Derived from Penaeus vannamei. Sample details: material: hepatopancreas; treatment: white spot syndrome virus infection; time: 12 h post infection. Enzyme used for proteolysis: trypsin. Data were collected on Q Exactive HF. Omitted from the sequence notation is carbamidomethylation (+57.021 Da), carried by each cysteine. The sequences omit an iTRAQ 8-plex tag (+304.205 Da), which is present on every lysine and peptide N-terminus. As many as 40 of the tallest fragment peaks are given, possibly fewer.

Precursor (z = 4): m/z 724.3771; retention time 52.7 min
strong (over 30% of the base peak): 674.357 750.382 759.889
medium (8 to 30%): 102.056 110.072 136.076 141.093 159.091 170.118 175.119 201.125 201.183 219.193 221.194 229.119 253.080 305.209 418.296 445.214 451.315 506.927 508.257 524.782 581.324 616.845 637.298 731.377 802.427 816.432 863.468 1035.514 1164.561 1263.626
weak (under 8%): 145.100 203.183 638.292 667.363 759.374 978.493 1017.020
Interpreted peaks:
175.12  y1
508.26  y4
637.30  y5
750.38  y6
863.47  y7
978.49  y8
1035.51  y9
1164.56  y10
1263.63  y11
418.30  b1
524.78  b6^2
581.32  b7^2
616.85  b8^2
674.36  b9^2
731.38  b10^2
759.89  b11^2
816.43  b12^2
201.13  int(VE-CO)
229.12  int(VE)
102.06  immonium E
Plausible peptides:
  LREDETIADNGIVEGDIIEMTTR, probability 0.99
Theoretical neutral mass: 2893.4646 Da
Cleavages seen: 16 of 22
Neutral mass: 2893.479 Da
Order not shown by the fragments: R2-T6, M20-T22